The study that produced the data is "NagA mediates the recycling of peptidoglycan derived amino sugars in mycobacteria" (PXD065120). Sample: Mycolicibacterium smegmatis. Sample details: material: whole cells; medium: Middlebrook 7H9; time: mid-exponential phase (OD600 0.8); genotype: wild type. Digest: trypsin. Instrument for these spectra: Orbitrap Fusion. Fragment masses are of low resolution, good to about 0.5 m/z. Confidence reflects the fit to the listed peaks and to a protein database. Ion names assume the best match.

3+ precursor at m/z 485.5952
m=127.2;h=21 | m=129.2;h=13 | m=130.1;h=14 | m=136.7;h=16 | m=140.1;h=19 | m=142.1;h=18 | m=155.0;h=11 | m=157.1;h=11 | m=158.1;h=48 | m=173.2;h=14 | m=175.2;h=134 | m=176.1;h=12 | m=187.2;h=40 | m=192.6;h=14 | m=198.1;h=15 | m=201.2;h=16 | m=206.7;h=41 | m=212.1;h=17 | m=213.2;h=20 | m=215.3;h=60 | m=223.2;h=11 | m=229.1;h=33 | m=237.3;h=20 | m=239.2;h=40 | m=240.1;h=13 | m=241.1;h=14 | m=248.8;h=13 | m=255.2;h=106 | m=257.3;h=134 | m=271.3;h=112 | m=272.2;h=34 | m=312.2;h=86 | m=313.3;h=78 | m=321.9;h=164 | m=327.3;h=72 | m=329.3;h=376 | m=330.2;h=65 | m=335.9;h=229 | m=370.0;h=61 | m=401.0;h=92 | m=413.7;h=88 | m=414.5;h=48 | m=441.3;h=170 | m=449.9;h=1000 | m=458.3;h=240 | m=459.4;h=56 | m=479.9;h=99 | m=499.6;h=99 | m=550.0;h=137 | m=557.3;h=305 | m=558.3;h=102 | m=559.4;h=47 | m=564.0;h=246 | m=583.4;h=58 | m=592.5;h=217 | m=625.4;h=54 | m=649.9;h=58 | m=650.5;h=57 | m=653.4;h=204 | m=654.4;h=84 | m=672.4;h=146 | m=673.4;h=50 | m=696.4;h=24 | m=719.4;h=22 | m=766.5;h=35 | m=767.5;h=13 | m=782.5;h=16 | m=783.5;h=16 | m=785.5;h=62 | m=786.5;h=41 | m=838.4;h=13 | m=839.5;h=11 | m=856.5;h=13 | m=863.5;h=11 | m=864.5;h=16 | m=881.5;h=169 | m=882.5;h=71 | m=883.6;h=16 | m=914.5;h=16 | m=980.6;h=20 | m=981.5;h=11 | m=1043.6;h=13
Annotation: 175.2 [y1 +R] | 329.3 [y3 +GP] | 458.3 [y4 +E] | 557.3 [y5 +V] | 672.4 [y6 +D] | 785.5 [y7 +L] | 914.5 [y8 +E] | 206.7 [b3++ +VRR] | 271.3 [b4++ +E] | 335.9 [b5++ +E] | 449.9 [b7++ +LD] | 499.6 [b8++ +V] | 564.0 [b9++ +E] | 592.5 [b10++ +G] | 158.1 [y1-NH3] | 255.2 [y2-NH3] | 312.2 [y3-NH3] | 239.2 [b2-NH3] | 653.4 [b5-NH3] | 766.5 [b6-NH3] | 881.5 [b7-NH3] | 980.6 [b8-NH3] | 583.4 [b10-H2O++] | 479.9 [precursor-H2O+++] | 459.4 [y4 13C] | 558.3 [y5 13C] | 654.4 [b5-NH3 13C] | 673.4 [y6 13C] | 767.5 [b6-NH3 13C] | 882.5 [b7-NH3 13C] | 981.5 [b8-NH3 13C]
Possible peptides:
1) VRREELDVEGPR 0.99
Modifications: none
Formula: C60H103N21O21
Calculated monoisotopic mass: 1453.7637 Da
Precursor error: +0.0 ppm
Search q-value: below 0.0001
Precursor neutral mass: 1453.764 Da
Order taken from the database: V1-R3